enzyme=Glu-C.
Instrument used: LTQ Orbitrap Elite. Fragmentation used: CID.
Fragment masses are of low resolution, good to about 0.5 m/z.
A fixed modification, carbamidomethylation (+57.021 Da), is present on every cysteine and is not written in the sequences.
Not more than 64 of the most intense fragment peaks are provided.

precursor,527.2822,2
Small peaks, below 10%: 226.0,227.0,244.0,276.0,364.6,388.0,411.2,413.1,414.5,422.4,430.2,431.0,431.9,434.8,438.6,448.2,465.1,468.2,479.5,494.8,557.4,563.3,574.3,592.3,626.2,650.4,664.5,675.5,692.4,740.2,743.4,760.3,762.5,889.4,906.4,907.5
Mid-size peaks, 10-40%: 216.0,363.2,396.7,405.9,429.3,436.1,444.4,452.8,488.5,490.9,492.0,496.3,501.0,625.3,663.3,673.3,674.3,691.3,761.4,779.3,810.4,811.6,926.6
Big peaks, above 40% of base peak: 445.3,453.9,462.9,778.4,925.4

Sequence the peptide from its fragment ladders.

The precursor appears at m/z 527.2822 with charge 2+; its neutral mass is 1052.550 Da.

Series: y; read from: C-terminus; start: water plus a proton (19.018):
y2 276.0: +257.0 = possibly A + W, or C(+57.02) + P, or E + K/Q, or R + T (order not shown)
y3 363.2: +87.2 = S
y5 625.3: +262.1 = possibly D + F, or D + M(+15.99), or M + M, or V + Y (order not shown)
y7 810.4: +185.1 = possibly A + N, or G + K/Q (order not shown)
y8 925.4: +115.0 = D
End of the y ladder to MH+: 128.2 = K/Q

The b-ion series, read from the N-terminus, with a start of 1.007 (one proton):
b2 244.0: +243.0 = possibly D + K/Q, or E + N, or G + W, or R + S (order not shown)
b4 429.3: +185.3 = possibly A + N, or G + K/Q (order not shown)
b5 592.3: +163.0 = Y
b6 691.3: +99.0 = V
b7 778.4: +87.1 = S
b8 906.4: +128.0 = K/Q
Difference between MH+ less water and the last b ion: 129.1 = E

Sequence with mass gaps: (K/Q)D[185.3 Da]YVS(K/Q)E.

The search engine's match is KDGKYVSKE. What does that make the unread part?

GK weighs 185.116, for the gap of 185.3.
Total: 1052.550 Da calculated, 1052.550 Da from the precursor.

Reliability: almost certain
Matched peaks: a2+ (216.0), b2-H2O+ (226.0), b2+ (244.0), y2+ (276.0), y3+ (363.2), y7++ (405.9), b4-H2O+ (411.2), b4+ (429.3), b4+ isotope (430.2), b8++ (453.9), b5-H2O+ (574.3), b5+ (592.3), y5+ (625.3), y5+ isotope (626.2), a6+ (663.3), b6-H2O+ (673.3), b6-NH3+ (674.3), b6-NH3+ isotope (675.5), b6+ (691.3), b6+ isotope (692.4), b7-H2O+ (760.3), b7-NH3+ (761.4), b7-NH3+ isotope (762.5), b7+ (778.4), b7+ isotope (779.3), y7+ (810.4), y7+ isotope (811.6), b8-NH3+ (889.4), b8+ (906.4), y8-H2O+ (907.5), y8+ (925.4)